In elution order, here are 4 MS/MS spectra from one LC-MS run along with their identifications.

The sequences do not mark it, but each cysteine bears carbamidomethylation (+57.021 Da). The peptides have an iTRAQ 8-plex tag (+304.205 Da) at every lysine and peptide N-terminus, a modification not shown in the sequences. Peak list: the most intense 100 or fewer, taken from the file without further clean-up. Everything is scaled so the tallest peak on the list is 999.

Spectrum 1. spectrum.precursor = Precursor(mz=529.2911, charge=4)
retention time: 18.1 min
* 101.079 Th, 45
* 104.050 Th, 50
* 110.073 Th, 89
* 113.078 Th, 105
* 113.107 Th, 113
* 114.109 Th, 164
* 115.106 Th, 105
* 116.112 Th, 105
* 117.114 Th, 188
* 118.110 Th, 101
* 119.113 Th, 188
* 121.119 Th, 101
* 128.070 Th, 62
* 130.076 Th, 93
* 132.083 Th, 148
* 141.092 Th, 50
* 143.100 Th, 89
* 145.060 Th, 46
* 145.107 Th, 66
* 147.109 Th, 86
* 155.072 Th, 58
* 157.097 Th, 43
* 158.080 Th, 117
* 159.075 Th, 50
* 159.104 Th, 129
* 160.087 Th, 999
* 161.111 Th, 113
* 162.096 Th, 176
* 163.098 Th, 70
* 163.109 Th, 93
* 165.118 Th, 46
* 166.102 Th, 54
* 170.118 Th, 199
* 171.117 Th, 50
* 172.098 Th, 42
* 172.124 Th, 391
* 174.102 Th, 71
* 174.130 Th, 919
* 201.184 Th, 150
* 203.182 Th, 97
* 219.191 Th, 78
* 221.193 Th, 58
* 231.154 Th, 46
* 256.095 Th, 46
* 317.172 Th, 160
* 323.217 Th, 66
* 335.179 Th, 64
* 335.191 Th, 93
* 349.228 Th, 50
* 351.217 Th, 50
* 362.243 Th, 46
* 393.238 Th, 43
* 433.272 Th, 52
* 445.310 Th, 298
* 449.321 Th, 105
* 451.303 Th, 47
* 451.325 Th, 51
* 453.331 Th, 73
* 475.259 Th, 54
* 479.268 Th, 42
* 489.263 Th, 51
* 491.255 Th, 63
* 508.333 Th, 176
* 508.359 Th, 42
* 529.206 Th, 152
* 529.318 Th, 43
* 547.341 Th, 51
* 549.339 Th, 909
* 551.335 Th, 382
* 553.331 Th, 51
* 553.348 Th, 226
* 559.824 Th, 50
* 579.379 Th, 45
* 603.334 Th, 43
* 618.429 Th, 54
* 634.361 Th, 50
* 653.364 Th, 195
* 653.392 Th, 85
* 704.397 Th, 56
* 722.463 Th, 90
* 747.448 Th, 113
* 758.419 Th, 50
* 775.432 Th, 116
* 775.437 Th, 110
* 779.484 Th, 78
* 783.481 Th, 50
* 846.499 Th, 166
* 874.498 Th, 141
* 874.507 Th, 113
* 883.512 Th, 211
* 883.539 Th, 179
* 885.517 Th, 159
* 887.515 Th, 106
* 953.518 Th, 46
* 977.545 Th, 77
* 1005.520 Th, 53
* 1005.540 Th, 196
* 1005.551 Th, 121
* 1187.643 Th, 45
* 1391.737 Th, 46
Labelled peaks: 104.050 is immonium M, 113.107 is reporter ion, 114.109 is reporter ion, 115.106 is reporter ion, 116.112 is reporter ion, 117.114 is reporter ion, 118.110 is reporter ion, 119.113 is reporter ion, 121.119 is reporter ion, 451.325 is y1, 508.333 is y2, 559.824 is b7++, 579.379 is y3, 603.334 is b8++, 704.397 is b3, 758.419 is b4-NH3, 775.437 is b4, 874.507 is b5, 977.545 is a6, 1005.540 is b6, 1187.643 is b8-H2O, 1391.737 is b10
Peptide candidates: {"RDQAVMISGESGAGK": "90%"}
PTMs: only the fixed ones
Formula: C74[13C]14H152N26[15N]2O29S
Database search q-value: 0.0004
Organism: Mus musculus

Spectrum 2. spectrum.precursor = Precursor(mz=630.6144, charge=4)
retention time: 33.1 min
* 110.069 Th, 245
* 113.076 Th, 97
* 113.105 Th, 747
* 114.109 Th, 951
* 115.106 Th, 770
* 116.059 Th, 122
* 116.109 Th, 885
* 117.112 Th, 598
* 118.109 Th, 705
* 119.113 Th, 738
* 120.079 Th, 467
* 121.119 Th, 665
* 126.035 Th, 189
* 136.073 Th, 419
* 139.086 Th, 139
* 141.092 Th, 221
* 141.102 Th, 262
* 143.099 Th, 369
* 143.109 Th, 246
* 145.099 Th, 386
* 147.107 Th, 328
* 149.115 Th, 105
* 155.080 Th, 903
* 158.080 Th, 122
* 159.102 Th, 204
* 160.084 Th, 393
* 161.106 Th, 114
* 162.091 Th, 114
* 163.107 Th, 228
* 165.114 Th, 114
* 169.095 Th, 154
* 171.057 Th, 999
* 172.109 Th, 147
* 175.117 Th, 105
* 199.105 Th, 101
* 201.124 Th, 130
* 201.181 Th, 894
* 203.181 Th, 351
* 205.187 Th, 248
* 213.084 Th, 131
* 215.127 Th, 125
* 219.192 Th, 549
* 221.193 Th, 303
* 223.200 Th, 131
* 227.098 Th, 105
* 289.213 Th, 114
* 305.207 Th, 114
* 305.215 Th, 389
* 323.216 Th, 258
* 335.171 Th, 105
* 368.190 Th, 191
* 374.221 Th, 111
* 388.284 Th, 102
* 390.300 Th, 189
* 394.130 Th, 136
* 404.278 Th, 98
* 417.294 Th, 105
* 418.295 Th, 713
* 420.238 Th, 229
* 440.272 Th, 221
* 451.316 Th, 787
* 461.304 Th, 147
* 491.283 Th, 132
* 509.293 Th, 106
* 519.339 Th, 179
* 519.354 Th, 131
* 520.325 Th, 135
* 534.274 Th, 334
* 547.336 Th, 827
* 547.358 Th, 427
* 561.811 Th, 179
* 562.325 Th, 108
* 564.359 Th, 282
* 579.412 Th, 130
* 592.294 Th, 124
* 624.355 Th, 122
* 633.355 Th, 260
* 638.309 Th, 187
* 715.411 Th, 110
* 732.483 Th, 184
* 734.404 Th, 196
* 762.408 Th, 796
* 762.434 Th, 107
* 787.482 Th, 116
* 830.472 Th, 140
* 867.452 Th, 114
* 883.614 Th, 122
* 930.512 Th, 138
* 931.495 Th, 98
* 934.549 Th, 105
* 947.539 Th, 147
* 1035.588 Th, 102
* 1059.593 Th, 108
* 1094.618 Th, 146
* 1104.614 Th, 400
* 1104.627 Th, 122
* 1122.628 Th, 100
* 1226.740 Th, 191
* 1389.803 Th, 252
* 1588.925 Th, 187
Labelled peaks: 113.105 is reporter ion, 114.109 is reporter ion, 115.106 is reporter ion, 116.109 is reporter ion, 117.112 is reporter ion, 118.109 is reporter ion, 119.113 is reporter ion, 121.119 is reporter ion, 305.215 is intact tag, 451.316 is y1, 461.304 is b1, 509.293 is b7-H2O++, 561.811 is b8++, 715.411 is b11++, 732.483 is y4, 787.482 is b5, 934.549 is b6, 1035.588 is b7, 1094.618 is a8, 1104.614 is b8-H2O, 1122.628 is b8
Peptide candidates: {"RSPAAFTSPPIGTVTPALK": "90%"}
PTMs: only the fixed ones
Formula: C101[13C]14H191N29[15N]2O31
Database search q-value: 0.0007
Organism: Mus musculus

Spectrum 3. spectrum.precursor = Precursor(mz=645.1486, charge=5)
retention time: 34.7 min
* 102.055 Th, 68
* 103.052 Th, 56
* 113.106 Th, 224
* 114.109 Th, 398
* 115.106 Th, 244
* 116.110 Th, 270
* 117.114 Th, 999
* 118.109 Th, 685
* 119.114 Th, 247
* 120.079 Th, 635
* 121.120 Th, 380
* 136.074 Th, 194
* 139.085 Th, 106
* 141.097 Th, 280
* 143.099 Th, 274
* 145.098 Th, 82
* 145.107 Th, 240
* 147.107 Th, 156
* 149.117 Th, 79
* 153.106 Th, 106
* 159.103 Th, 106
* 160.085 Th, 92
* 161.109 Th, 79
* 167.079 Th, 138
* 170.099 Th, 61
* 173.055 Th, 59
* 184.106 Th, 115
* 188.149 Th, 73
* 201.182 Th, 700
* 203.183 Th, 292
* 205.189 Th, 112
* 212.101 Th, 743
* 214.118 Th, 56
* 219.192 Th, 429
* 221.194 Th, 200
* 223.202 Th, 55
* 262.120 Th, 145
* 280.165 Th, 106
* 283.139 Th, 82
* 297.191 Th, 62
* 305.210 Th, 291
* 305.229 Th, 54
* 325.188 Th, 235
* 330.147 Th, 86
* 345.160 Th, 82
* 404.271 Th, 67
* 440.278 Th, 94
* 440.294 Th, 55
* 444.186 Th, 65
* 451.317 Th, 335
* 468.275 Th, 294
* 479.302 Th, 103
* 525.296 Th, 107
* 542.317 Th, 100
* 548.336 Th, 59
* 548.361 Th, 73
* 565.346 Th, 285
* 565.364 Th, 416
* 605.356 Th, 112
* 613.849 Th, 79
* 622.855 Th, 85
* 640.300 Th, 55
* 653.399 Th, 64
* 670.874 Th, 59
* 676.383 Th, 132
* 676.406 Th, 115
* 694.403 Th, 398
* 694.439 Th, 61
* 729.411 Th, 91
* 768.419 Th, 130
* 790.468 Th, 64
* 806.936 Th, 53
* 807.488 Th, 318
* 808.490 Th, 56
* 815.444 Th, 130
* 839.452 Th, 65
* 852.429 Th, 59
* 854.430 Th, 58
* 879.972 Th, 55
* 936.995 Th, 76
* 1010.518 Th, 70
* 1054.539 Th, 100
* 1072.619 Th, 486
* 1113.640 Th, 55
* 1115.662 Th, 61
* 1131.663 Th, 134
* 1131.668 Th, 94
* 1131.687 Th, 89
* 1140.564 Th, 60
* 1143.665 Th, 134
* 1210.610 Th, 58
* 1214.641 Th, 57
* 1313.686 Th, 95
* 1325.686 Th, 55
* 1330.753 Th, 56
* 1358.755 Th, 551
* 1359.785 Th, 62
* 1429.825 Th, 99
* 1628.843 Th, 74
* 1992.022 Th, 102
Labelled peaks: 102.055 is immonium E, 113.106 is reporter ion, 114.109 is reporter ion, 115.106 is reporter ion, 116.110 is reporter ion, 117.114 is reporter ion, 118.109 is reporter ion, 119.114 is reporter ion, 121.120 is reporter ion, 136.074 is immonium Y, 262.120 is internal GGF, 283.139 is internal APN, 325.188 is internal PNI, 440.278 is a1, 451.317 is y1, 468.275 is b1, 479.302 is b3++, 525.296 is b2, 548.336 is y2-NH3, 565.364 is y2, 605.356 is internal GKD, 613.849 is b6-H2O++, 622.855 is b6++, 670.874 is b7-H2O++, 676.383 is y3-H2O, 694.403 is y3, 729.411 is b8++, 790.468 is y4-NH3, 806.936 is b10-NH3++, 807.488 is y4, 808.490 is y4 isotope, 815.444 is b10++, 879.972 is b11++, 936.995 is b13++, 1010.518 is b14++, 1072.619 is b4, 1115.662 is a5, 1131.668 is y7, 1143.665 is b5, 1330.753 is a7, 1358.755 is b7
Peptide candidates: {"YGKDATNVGDEGGFAPNILENK": "99%"}
PTMs: only the fixed ones
Formula: C121[13C]21H225N36[15N]3O45
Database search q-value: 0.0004
Organism: Mus musculus

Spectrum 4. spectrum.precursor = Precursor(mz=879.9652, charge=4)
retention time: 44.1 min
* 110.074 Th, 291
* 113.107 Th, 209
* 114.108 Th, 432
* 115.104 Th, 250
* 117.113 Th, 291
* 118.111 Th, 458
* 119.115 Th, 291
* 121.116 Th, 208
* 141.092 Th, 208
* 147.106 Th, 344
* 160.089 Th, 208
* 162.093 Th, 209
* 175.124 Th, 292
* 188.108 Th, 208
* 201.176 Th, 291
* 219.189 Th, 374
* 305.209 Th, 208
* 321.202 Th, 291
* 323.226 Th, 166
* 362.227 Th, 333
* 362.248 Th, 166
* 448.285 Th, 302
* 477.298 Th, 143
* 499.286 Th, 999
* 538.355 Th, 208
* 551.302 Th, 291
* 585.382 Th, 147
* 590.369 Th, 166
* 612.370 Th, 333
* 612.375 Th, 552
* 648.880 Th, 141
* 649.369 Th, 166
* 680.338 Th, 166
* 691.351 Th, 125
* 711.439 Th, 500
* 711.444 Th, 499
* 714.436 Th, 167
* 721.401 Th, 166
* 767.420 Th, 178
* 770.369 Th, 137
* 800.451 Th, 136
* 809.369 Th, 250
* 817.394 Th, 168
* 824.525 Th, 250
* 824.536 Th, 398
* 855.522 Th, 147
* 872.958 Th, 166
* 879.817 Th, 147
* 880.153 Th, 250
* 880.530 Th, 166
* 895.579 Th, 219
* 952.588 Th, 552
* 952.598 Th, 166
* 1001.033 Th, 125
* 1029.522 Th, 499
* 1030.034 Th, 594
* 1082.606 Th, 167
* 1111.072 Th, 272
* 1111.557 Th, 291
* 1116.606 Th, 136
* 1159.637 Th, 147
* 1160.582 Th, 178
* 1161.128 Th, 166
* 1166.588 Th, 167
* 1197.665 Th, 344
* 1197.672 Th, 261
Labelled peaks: 113.107 is reporter ion, 114.108 is reporter ion, 115.104 is reporter ion, 117.113 is reporter ion, 118.111 is reporter ion, 119.115 is reporter ion, 121.116 is reporter ion, 305.209 is intact tag, 362.227 is b1, 448.285 is b6++, 499.286 is b2, 551.302 is y4, 612.375 is b3, 648.880 is b10++, 680.338 is y5, 711.444 is b4, 721.401 is b11-H2O++, 809.369 is y6, 824.525 is b5, 872.958 is y11++, 895.579 is b6, 952.588 is b7, 1029.522 is y14++, 1111.072 is y15++, 1160.582 is y16++, 1197.672 is b9
Peptide candidates: {"GHIVLAGMNVYPSEFENIKEEYNVR": "99%"}
PTMs: only the fixed ones
Formula: C144[13C]14H246N40[15N]2O46S
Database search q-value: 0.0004
Organism: Mus musculus

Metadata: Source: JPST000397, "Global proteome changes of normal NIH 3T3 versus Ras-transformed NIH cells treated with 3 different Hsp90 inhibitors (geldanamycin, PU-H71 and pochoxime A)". Derived from Mus musculus. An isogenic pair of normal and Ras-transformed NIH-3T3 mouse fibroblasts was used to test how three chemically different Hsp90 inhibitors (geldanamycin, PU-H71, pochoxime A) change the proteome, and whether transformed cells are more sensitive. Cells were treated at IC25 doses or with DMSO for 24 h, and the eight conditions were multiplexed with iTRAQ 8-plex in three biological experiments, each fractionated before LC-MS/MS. Recorded for this sample: material: cultured fibroblast cells; time: 24 h treatment; medium: DMEM with 10% fetal bovine serum; mixed in run: normal NIH-3T3 and Ras-transformed NIH-3T3 cells treated with vehicle (DMSO), geldanamycin, PU-H71 or pochoxime A. Proteolysis was carried out with trypsin. MS instrument: TripleTOF 5600.